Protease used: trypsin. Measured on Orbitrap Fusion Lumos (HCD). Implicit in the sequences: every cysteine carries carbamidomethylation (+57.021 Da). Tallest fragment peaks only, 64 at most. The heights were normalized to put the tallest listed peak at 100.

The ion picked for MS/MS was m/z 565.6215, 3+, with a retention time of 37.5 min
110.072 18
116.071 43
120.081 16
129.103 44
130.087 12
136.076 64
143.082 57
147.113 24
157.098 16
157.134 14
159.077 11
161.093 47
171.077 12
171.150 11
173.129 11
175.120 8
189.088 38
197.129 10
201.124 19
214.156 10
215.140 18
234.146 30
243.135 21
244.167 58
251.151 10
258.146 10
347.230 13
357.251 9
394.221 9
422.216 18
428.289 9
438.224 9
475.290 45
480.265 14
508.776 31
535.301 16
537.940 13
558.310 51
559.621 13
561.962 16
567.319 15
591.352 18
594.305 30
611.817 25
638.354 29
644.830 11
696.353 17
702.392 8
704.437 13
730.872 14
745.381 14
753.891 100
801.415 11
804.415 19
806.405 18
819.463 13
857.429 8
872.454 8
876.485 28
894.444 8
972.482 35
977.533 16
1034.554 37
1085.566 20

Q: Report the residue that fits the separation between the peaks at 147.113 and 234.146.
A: They sit 87.033 apart, and that matches serine (S) (residue mass 87.032).

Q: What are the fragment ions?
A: 147.113 y1 +K; 234.146 y2 +S; 347.230 y3 +L; 475.290 y5 +GA; 638.354 y6 +Y; 801.415 y7 +Y; 972.482 y9 +GN; 1085.566 y10 +L; 611.817 y11^2+ +H; 753.891 y14^2+ +GNL; 804.415 y15^2+ +T; 189.088 b2 +ST; 894.444 b9; 129.103 y1-H2O; 130.087 y1-NH3; 201.124 y4-NH3^2+; 745.381 y14-NH3^2+; 171.077 b2-H2O; 161.093 a2; 559.621 precursor-H2O^3+; 159.077 int. TG; 251.151 int. LH; 422.216 int. GNLH; 110.072 imm. H; 136.076 imm. Y

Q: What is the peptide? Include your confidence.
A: {"STGNLHLGNYYGALSK": "near certain"}

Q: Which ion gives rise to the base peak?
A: What appears at m/z 753.891 is y14^2+, namely the last 14 residues (GNLHLGNYYGALSK), charge 2+.

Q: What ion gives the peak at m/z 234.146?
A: The ion observed at m/z 234.146 is y2. It represents the last 2 residues (SK), charge 1+.

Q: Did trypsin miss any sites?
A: Missed cleavages: none.

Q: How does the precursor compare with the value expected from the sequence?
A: The theoretical m/z is 565.6214, which gives an error of +0.2 ppm.